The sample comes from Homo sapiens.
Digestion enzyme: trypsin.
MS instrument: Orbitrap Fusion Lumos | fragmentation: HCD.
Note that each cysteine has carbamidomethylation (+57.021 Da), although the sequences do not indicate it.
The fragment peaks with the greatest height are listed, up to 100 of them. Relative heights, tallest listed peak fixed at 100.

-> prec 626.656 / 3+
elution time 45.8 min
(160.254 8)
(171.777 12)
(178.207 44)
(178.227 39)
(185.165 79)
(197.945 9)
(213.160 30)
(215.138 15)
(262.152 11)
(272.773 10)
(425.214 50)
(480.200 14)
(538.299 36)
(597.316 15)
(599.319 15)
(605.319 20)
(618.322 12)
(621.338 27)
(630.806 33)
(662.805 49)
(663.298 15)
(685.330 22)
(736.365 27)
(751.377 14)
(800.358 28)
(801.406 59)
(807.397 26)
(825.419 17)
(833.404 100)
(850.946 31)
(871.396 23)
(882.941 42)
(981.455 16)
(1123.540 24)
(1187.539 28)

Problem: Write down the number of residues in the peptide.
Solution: The peptide is 16 residues long.

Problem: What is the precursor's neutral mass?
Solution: Neutral mass = 3 × (m/z − 1.00728) = 1876.946 Da.

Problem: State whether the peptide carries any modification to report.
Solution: Yes, the peptide has a diglycine remnant of ubiquitin on K3 and oxidation on M12.

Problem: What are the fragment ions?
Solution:
  185.165 a2
  213.160 b2
  262.152 y2
  425.214 y3
  538.299 y4
  597.316 b11^2
  605.319 parent-CH4SO^3
  621.338 y5-CH4SO
  630.806 y12-CH4SO^2
  662.805 y12^2
  685.330 y5
  736.365 y6-CH4SO
  800.358 y6
  801.406 y14-CH4SO^2
  807.397 y7-CH4SO
  833.404 y14^2
  871.396 y7
  882.941 y15^2
  1123.540 y11-CH4SO
  1187.539 y11

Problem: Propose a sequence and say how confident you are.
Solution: LVK[+114.0429]VHGGTTADM[+15.9949]IYSR (99%)

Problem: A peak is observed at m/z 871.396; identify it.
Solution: What appears at m/z 871.396 is y7, namely the last 7 residues (ADMIYSR), charge 1+.